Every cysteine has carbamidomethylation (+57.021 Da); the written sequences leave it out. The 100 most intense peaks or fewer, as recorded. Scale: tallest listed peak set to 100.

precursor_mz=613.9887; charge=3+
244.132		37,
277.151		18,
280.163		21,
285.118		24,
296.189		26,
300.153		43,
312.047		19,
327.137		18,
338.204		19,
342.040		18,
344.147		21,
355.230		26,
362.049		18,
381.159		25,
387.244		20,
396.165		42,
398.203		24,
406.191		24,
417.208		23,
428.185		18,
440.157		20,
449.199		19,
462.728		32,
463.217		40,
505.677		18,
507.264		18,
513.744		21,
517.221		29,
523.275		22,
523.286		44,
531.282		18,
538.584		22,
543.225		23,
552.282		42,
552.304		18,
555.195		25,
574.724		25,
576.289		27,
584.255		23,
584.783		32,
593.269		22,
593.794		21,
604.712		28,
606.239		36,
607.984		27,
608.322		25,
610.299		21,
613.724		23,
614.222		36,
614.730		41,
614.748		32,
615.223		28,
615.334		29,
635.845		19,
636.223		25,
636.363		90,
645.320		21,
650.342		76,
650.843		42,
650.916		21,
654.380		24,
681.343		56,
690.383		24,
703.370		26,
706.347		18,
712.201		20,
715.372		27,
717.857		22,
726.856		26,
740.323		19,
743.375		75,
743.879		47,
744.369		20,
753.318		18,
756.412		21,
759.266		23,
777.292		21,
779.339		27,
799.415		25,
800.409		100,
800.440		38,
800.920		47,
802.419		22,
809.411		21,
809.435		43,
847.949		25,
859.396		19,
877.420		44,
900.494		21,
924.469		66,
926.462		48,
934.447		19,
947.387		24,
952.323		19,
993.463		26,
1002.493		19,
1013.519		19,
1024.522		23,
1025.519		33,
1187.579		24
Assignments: y4 (552.30) | y5 (681.34) | y6 (809.44) | y7 (924.47) | y7(2+) (462.73) | y9(2+) (593.79) | y10(2+) (650.34) | y12(2+) (743.38) | b3 (355.23) | b6 (654.38) | y11-NH3(2+) (706.35) | y14-NH3(2+) (847.95) | b3-NH3 (338.20) | b5-H2O (523.29) | b6-H2O (636.36) | b7-NH3 (800.41) | b9-H2O (1013.52) | b11-H2O(2+) (635.85) | b12-NH3(2+) (717.86) | prec-H2O(3+) (607.98) | int(LGE) (300.15) | int(GELY) (463.22) | prec-H2O(3+)+i (608.32) | y10(2+)+i (650.84) | y12(2+)+i (743.88)
Proposed sequence: QLLGELYVDKEYLEK 0.99
Mods: none; Calculated monoisotopic mass: 1838.9666 Da; Bond coverage: 7 of 14; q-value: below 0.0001; Order taken from the database: Q1-L3, G4-E5, Y7-V8, Y12-K15

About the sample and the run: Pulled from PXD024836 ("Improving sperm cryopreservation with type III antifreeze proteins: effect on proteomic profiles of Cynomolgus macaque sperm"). Sample conditions: organism: Macaca fascicularis; material: sperm. The protease here was trypsin. Note that the instrument was timsTOF Pro.